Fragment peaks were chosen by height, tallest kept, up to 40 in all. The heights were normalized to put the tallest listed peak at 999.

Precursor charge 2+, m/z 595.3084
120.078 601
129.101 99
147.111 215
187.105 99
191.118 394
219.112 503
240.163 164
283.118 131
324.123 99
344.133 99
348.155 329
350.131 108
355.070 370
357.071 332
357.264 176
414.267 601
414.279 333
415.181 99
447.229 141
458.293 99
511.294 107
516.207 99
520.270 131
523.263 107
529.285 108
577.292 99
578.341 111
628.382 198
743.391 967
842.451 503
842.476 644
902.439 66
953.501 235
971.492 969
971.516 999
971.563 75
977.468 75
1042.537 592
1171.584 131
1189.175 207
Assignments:
| m/z | ion |
|---|---|
| 147.111 | y1+ +K |
| 414.267 | y4+ +GPL |
| 743.391 | y7+ +DVD |
| 842.451 | y8+ +V |
| 971.516 | y9+ +E |
| 1042.537 | y10+ +A |
| 219.112 | b2+ +FA |
| 348.155 | b3+ +E |
| 447.229 | b4+ +V |
| 129.101 | y1-H2O+ |
| 511.294 | y5-H2O+ |
| 953.501 | y9-H2O+ |
| 191.118 | a2+ |
| 415.181 | internal AEVD |
| 120.078 | immonium F |
ID: FAEVDVDGPLK, confident, 99%
Calculated mass: 1188.6027 Da
Explained intensity: 56%
Backbone bonds with an ion: 6 of 10
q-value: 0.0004
Residues whose order the peaks leave open: D5-D7, G8-L10

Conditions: Sample details: organism: Mycobacterium bovis BCG; medium: Sauton medium; extract: SDS-PAGE gel band, in-gel trypsin digest. The digesting enzyme was trypsin. Run on TripleTOF 5600.